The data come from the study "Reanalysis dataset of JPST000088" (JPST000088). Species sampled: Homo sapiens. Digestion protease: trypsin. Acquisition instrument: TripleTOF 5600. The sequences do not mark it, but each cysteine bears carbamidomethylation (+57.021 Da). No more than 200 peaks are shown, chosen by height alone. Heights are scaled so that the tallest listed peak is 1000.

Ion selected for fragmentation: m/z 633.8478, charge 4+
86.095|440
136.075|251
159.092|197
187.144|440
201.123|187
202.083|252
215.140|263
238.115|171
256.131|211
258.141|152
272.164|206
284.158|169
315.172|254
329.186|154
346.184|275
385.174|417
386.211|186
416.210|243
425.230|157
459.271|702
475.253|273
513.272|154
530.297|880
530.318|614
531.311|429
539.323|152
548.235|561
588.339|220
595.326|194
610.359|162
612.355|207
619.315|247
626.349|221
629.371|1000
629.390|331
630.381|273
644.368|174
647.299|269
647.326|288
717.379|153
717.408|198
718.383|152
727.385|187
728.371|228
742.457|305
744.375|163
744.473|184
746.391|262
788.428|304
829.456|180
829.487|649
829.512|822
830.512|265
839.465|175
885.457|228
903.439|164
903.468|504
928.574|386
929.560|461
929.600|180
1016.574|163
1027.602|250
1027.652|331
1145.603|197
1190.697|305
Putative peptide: NSITLTNLTPGTEYVVSIVALNGR [99%]
Formula: C111H186N30O37 | Theoretical neutral mass: 2531.3595 Da | Mass error: +1.0 ppm | Protein's organism: Homo sapiens | Measured neutral mass: 2531.362 Da | Order taken from the database: N1-S2, L5-N7, L8-E13, Y14-V15, N22-R24
Peak assignments: 86.095 immonium L/I | 136.075 immonium Y | 202.083 b2+ | 256.131 int(TPG) | 315.172 b3+ | 346.184 y3+ | 385.174 int(PGTE) | 416.210 b4+ | 459.271 y4+ | 513.272 y5-NH3+ | 530.297 y5+ | 548.235 int(PGTEY) | 612.355 y6-NH3+ | 629.371 y6+ | 647.299 int(PGTEYV) | 742.457 y7+ | 744.375 b7+ | 829.456 y16-H2O++ | 829.487 y8+ | 839.465 b8-H2O+ | 928.574 y9+ | 1190.697 y11+